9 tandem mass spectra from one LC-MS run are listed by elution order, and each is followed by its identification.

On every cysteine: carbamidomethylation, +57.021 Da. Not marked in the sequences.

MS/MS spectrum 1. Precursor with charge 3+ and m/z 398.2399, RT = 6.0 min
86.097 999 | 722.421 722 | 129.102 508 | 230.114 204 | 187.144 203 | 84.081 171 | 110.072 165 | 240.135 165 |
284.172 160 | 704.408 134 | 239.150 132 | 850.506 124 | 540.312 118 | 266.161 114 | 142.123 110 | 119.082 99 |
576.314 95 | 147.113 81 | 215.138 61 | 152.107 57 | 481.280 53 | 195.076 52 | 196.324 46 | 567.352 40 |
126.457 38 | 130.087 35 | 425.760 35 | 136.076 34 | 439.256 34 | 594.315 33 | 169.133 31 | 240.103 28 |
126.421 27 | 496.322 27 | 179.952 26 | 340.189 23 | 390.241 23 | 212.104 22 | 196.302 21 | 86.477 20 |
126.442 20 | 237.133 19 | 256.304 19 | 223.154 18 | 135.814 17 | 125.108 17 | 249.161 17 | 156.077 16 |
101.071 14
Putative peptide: LTQKPELVHK
Certainty: confident, 99%
Modified residues: none; Monoisotopic mass: 1191.6976 Da; Intensity explained: 79%; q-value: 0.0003; Measured neutral mass: 1191.698 Da
Ions assigned: y1 = 147.113, y2 = 284.172, y4 = 496.322, y6 = 722.421, y7 = 850.506, y7(2+) = 425.760, y9(2+) = 540.312, b2 = 215.138, y1-H2O = 129.102, y1-NH3 = 130.087, y2-H2O = 266.161, y6-H2O = 704.408, y8-NH3(2+) = 481.280, b6-H2O(2+) = 340.189, a2 = 187.144, int. TQ-H2O = 212.104, int. TQ = 230.114, int. VH = 237.133, int. PELV = 439.256, int. PELVH = 576.314, immonium K-NH3 = 84.081, immonium L/I = 86.097, immonium Q = 101.071, immonium H = 110.072

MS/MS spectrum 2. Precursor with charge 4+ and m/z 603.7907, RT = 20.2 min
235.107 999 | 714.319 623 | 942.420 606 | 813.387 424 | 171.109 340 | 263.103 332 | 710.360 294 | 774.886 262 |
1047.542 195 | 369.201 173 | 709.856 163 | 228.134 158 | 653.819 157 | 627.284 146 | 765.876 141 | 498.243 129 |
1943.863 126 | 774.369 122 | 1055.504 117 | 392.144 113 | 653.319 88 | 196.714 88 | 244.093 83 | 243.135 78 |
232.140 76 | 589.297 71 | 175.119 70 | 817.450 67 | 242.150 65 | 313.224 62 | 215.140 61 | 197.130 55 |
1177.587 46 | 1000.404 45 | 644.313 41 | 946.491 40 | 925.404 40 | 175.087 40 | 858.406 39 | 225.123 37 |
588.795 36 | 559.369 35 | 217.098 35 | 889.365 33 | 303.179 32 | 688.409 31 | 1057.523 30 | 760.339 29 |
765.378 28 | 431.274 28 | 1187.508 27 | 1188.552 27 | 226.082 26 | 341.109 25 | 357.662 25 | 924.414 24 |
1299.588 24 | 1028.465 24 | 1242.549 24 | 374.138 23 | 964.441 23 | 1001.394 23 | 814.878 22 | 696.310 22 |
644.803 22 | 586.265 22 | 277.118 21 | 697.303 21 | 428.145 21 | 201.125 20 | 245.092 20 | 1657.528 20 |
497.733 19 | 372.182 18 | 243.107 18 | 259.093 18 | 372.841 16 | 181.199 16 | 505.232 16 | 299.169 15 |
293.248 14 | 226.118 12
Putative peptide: VAGLQDNSSNKNEIEVSEEHGR
Certainty: confident, 99%
Modified residues: none; Monoisotopic mass: 2411.1313 Da; Intensity explained: 36%; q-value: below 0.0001; Measured neutral mass: 2411.134 Da
Ions assigned: y1 = 175.119, y2 = 232.140, y3 = 369.201, y4 = 498.243, y5 = 627.284, y6 = 714.319, y6(2+) = 357.662, y7 = 813.387, y8 = 942.420, y9 = 1055.504, y17 = 1943.863, b3 = 228.134, y6-H2O = 696.310, y8-H2O = 924.414, y8-NH3 = 925.404, int. AGL = 242.150, int. GLQ = 299.169
Probably mixed in: DFELEETEEEKKQR [z=3] - b2 = 263.103, y2 = 303.179, b3 = 392.144, y3 = 431.274, b4 = 505.232, y4 = 559.369, y5 = 688.409, y6 = 817.450, y7 = 946.491, y8 = 1047.542

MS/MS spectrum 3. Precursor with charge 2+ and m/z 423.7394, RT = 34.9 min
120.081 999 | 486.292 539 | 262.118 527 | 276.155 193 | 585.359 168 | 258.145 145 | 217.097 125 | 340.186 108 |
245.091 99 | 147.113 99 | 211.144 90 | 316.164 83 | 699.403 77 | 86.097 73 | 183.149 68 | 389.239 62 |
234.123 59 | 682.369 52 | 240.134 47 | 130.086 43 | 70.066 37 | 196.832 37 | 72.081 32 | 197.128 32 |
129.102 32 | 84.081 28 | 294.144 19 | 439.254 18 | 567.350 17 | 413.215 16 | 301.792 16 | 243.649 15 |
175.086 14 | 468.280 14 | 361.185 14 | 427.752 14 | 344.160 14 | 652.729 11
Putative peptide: FNVPIEK
Certainty: confident, 99%
Modified residues: none; Monoisotopic mass: 845.4647 Da; Intensity explained: 89%; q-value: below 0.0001; Measured neutral mass: 845.464 Da
Ions assigned: y1 = 147.113, y2 = 276.155, y3 = 389.239, y4 = 486.292, y4(2+) = 243.649, y5 = 585.359, y6 = 699.403, b2 = 262.118, b3 = 361.185, y1-H2O = 129.102, y1-NH3 = 130.086, y2-H2O = 258.145, y4-H2O = 468.280, y5-H2O = 567.350, b2-NH3 = 245.091, b3-NH3 = 344.160, a2 = 234.123, int. PI-CO = 183.149, int. VP = 197.128, int. PI = 211.144, int. PIE = 340.186, int. VPIE = 439.254, immonium P = 70.066, immonium V = 72.081, immonium K-NH3 = 84.081, immonium L/I = 86.097, immonium F = 120.081

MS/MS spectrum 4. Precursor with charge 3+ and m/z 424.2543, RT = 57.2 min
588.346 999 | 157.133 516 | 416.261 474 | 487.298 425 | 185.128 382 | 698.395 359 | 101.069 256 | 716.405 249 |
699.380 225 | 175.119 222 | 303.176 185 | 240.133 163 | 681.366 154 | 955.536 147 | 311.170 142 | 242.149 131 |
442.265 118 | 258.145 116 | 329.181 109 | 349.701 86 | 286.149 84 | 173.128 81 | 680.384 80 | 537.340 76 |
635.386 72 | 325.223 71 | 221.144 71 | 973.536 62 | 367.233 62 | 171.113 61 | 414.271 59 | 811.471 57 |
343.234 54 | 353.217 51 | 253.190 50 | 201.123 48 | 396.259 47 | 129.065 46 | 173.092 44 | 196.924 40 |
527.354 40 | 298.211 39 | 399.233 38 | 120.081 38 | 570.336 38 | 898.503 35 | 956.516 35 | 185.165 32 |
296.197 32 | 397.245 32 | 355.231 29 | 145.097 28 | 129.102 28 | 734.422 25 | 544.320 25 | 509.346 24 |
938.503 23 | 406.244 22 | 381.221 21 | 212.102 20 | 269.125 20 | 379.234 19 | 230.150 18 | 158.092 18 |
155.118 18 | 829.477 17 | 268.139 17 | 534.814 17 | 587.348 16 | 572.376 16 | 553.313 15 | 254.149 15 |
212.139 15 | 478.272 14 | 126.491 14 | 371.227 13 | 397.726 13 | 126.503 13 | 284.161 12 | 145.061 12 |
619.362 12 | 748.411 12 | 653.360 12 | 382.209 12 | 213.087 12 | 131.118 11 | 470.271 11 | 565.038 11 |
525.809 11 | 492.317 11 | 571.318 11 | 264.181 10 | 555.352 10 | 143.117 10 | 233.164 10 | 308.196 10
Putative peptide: LALGSIQTALQR
Certainty: confident, 99%
Modified residues: none; Monoisotopic mass: 1269.7405 Da; Intensity explained: 78%; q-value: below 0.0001; Measured neutral mass: 1269.741 Da
Ions assigned: y1 = 175.119, y2 = 303.176, y3 = 416.261, y4 = 487.298, y5 = 588.346, y6 = 716.405, y7 = 829.477, y9 = 973.536, b2 = 185.128, b3 = 298.211, b4 = 355.231, b5 = 442.265, b6 = 555.352, y1-NH3 = 158.092, y2-NH3 = 286.149, y3-NH3 = 399.233, y4-NH3 = 470.271, y5-H2O = 570.336, y5-NH3 = 571.318, y6-H2O = 698.395, y6-NH3 = 699.380, y6-H2O(2+) = 349.701, y7-H2O = 811.471, y7-H2O(2+) = 406.244, y8-H2O = 898.503, y9-H2O = 955.536, y9-NH3 = 956.516, y9-H2O(2+) = 478.272, y10-H2O(2+) = 534.814, b6-H2O = 537.340, a2 = 157.133, a5 = 414.271, a6 = 527.354, int. LG-CO = 143.117, int. GS = 145.061, int. TA-CO = 145.097, int. LG = 171.113, int. TA = 173.092, int. SI-CO = 173.128, int. SI = 201.123, int. LGS-H2O = 240.133, int. IQ = 242.149, int. LGS = 258.145, int. SIQ-H2O = 311.170, int. SIQ = 329.181, int. LGSI = 371.227

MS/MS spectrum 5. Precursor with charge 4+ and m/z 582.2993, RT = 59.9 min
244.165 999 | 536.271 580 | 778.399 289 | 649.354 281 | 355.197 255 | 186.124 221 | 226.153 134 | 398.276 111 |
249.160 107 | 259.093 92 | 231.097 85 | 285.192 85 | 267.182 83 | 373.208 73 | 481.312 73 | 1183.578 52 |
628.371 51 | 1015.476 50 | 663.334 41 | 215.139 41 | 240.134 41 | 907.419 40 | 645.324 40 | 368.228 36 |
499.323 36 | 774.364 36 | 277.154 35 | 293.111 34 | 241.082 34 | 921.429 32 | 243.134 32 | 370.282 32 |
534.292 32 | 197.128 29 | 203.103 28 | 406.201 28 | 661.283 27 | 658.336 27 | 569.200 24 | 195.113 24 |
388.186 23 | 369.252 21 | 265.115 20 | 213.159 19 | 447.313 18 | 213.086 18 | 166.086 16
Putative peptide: GKVLTEEEEKYLEELYEPK
Certainty: confident, 99%
Modified residues: none; Monoisotopic mass: 2325.1628 Da; Intensity explained: 88%; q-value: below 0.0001; Measured neutral mass: 2325.168 Da
Ions assigned: y2 = 244.165, y3 = 373.208, y4 = 536.271, y5 = 649.354, y6 = 778.399, y9 = 1183.578, b2 = 186.124, b3 = 285.192, b4 = 398.276, b5 = 499.323, b6 = 628.371, y2-H2O = 226.153, y3-H2O = 355.197, b3-H2O = 267.182, b5-H2O = 481.312, a4 = 370.282, int. LT-H2O = 197.128, int. TE-CO = 203.103, int. TE-H2O = 213.086, int. VL = 213.159, int. LT = 215.139, int. TE = 231.097, int. EE-H2O = 241.082, int. LE = 243.134, int. YL-CO = 249.160, int. EE = 259.093, int. YL = 277.154, int. YE = 293.111, int. EKYL = 534.292

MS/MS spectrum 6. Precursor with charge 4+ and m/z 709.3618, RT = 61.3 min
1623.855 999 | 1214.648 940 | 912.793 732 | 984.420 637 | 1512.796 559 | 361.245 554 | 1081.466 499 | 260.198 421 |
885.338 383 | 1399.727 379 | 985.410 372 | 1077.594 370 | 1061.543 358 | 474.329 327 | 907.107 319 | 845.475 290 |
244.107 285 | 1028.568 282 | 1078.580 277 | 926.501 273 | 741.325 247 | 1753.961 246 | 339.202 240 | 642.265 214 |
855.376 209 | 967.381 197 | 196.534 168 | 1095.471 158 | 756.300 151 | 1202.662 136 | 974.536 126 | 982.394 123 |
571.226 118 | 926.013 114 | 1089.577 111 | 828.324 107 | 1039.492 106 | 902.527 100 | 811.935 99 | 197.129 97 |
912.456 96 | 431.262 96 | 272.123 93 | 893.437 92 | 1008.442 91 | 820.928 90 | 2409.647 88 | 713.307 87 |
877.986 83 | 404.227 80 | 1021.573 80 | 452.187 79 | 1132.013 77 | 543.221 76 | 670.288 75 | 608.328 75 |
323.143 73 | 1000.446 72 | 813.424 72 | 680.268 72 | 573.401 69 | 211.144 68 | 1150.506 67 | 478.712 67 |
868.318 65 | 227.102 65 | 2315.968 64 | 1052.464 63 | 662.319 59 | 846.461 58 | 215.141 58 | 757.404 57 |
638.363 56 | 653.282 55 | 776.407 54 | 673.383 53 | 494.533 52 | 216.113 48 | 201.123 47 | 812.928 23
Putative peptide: VGDFNHANEPLQLGQHGGNEFVITLK
Certainty: confident, 99%
Modified residues: none; Monoisotopic mass: 2833.4147 Da; Intensity explained: 52%; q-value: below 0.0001; Measured neutral mass: 2833.418 Da
Ions assigned: y2 = 260.198, y3 = 361.245, y4 = 474.329, y5 = 573.401, y10 = 1077.594, y11 = 1214.648, y13 = 1399.727, y14 = 1512.796, y15(2+) = 820.928, y16 = 1753.961, y17(2+) = 926.013, y24(3+) = 893.437, y25(3+) = 912.456, b3 = 272.123, b6 = 670.288, b7 = 741.325, b8 = 855.376, b9 = 984.420, b10 = 1081.466, y15-NH3 = 1623.855, y15-H2O(2+) = 811.935, b9-NH3 = 967.381, int. IT-H2O = 197.129, int. PL = 211.144, int. IT = 215.141, int. EP = 227.102, int. PLQ = 339.202, int. HANE = 452.187

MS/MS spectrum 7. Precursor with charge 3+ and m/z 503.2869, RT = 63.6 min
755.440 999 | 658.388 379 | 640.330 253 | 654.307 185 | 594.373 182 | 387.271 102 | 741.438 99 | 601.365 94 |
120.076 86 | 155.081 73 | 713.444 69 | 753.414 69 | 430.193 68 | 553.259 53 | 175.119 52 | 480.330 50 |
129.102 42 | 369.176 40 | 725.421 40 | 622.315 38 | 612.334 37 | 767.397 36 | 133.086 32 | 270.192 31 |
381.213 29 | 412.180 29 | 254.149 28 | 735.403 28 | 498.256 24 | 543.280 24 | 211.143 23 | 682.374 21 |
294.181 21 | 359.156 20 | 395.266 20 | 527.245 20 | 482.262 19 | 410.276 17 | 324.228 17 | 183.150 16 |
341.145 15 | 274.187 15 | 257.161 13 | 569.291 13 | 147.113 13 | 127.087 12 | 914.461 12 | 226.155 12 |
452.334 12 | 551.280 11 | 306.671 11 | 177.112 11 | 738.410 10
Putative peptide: DDKAPLLPGVDIVR
Certainty: confident, 99%
Modified residues: none; Monoisotopic mass: 1506.8406 Da; Intensity explained: 70%; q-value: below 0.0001; Measured neutral mass: 1506.839 Da
Ions assigned: y1 = 175.119, y2 = 274.187, y3 = 387.271, y5 = 601.365, y6 = 658.388, y7 = 755.440, b3 = 359.156, b4 = 430.193, b5 = 527.245, b6 = 640.330, b7 = 753.414, y2-NH3 = 257.161, y7-NH3 = 738.410, b3-H2O = 341.145, b4-H2O = 412.180, b6-H2O = 622.315, b7-H2O = 735.403, a6 = 612.334, a7 = 725.421, int. PG-CO = 127.087, int. PG = 155.081, int. PL-CO = 183.150, int. PL = 211.143, int. PGV = 254.149, int. PLL = 324.228, int. PGVD = 369.176, int. APLL = 395.266, int. KAPL = 410.276, int. PGVDI = 482.262
Probably mixed in: RLPLNFLTGDSFK [z=3] - y1 = 147.113, b2 = 270.192, y2 = 294.181, y3 = 381.213, b4 = 480.330, y5 = 553.259, b5 = 594.373, y6 = 654.307, b6 = 741.438, y7 = 767.397, y8 = 914.461

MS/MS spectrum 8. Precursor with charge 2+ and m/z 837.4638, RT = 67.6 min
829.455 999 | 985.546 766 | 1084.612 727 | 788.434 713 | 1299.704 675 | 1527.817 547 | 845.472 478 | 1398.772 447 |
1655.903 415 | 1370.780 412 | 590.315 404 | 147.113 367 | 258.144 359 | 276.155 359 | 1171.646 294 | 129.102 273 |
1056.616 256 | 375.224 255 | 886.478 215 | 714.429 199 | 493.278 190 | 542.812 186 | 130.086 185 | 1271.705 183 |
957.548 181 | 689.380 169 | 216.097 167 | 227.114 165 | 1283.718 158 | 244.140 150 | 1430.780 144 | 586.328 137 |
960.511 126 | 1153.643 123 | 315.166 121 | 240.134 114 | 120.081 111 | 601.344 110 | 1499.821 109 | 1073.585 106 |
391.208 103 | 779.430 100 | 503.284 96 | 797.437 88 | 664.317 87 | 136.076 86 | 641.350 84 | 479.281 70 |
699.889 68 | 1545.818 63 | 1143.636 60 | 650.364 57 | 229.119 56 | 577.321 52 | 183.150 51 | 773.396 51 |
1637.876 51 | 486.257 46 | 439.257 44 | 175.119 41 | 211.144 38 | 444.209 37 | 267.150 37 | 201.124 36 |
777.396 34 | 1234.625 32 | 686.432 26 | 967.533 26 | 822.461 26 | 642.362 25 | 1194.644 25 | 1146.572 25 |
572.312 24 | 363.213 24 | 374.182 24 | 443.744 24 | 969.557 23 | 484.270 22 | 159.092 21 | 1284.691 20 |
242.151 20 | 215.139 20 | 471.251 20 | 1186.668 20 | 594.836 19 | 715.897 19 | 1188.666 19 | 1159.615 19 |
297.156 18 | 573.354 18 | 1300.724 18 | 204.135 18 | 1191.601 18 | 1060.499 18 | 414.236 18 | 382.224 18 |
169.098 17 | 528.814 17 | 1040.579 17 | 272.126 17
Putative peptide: SRFPLLDGVVSQVEK
Certainty: confident, 99%
Modified residues: none; Monoisotopic mass: 1672.9148 Da; Intensity explained: 82%; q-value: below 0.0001; Measured neutral mass: 1672.913 Da
Ions assigned: y1 = 147.113, y2 = 276.155, y3 = 375.224, y4 = 503.284, y5 = 590.315, y6 = 689.380, y8 = 845.472, y10 = 1073.585, y11 = 1186.668, y12 = 1283.718, y12(2+) = 642.362, y13 = 1430.780, y13(2+) = 715.897, b2 = 244.140, b3 = 391.208, b5 = 601.344, b6 = 714.429, b7 = 829.455, b8 = 886.478, b8(2+) = 443.744, b9 = 985.546, b9(2+) = 493.278, b10 = 1084.612, b10(2+) = 542.812, b11 = 1171.646, b11(2+) = 586.328, b12 = 1299.704, b13 = 1398.772, b13(2+) = 699.889, b14 = 1527.817, y1-H2O = 129.102, y1-NH3 = 130.086, y2-H2O = 258.144, y4-NH3 = 486.257, y8-H2O(2+) = 414.236, b2-NH3 = 227.114, b3-NH3 = 374.182, b9-H2O = 967.533, b9-H2O(2+) = 484.270, b11-H2O = 1153.643, b11-H2O(2+) = 577.321, b12-H2O(2+) = 641.350, a3 = 363.213, a5 = 573.354, a6 = 686.432, a9 = 957.548, a10 = 1056.616, a12 = 1271.705, a13 = 1370.780, a14 = 1499.821, int. PL-CO = 183.150, int. LD-CO = 201.124, int. PL = 211.144, int. SQ = 216.097, int. LD = 229.119, int. DGV = 272.126, int. VSQ-H2O = 297.156, int. VSQ = 315.166, int. PLLD = 439.257, int. SQVE = 444.209, immonium F = 120.081

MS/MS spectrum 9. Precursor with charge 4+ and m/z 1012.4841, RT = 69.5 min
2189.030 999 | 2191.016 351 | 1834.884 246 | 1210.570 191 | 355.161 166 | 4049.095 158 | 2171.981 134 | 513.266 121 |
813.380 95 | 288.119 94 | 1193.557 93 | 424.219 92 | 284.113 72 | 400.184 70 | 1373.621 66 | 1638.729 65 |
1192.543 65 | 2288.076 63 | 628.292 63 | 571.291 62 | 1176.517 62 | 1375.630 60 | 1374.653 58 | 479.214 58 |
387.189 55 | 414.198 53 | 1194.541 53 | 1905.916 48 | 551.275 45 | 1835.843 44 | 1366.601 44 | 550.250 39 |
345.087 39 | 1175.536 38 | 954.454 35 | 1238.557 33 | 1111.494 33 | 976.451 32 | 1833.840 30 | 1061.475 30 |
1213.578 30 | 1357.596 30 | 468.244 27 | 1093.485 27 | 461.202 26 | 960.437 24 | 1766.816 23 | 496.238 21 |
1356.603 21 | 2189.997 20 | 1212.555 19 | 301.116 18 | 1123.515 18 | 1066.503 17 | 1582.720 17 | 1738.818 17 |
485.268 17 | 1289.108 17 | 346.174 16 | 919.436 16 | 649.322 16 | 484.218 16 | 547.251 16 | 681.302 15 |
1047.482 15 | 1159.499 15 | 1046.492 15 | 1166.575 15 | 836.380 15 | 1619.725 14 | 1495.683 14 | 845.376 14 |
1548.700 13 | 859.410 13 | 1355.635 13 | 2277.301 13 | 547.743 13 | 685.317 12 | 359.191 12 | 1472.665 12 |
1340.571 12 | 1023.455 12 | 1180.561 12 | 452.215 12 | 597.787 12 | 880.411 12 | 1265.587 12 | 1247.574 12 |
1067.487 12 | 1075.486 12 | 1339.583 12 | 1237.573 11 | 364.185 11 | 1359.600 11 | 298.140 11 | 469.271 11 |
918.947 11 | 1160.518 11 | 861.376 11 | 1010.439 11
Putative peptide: IDANVDGPNNTVYVTDAVPGEAPVGSKENFYGNAFYNK
Certainty: confident, 99%
Modified residues: none; Monoisotopic mass: 4045.8970 Da; Intensity explained: 65%; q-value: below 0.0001; Measured neutral mass: 4045.907 Da
Ions assigned: y3 = 424.219, y4 = 571.291, y7 = 813.380, y8 = 976.451, y9 = 1123.515, y10 = 1237.573, y11 = 1366.601, y14 = 1638.729, y16 = 1834.884, y17 = 1905.916, y19(2+) = 1046.492, y20 = 2189.030, y21 = 2288.076, b4 = 414.198, b5 = 513.266, b6 = 628.292, b7 = 685.317, b10 = 1010.439, b11 = 1111.494, b12 = 1210.570, b13 = 1373.621, b34(2+) = 1738.818, y20-NH3 = 2171.981, b5-NH3 = 496.238, b11-H2O = 1093.485, b12-H2O = 1192.543, b12-NH3 = 1193.557, b13-H2O = 1355.635, b13-NH3 = 1356.603, a5 = 485.268, int. TDA = 288.119, int. EAP = 298.140, int. DAN = 301.116, int. TVY-H2O = 346.174, int. PGEA = 355.161, int. TVY = 364.185, int. VTDA = 387.189, int. DANV = 400.184, int. PGEAP = 452.215, int. YVTD = 479.214, b13-NH3 M+1 = 1357.596

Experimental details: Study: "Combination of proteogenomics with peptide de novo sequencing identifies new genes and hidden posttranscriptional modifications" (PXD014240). Sample: Sordaria macrospora. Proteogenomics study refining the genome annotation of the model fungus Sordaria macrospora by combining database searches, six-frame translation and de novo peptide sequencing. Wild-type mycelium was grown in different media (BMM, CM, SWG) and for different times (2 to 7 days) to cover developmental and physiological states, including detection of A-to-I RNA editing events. Proteins were subjected to digestion with trypsin.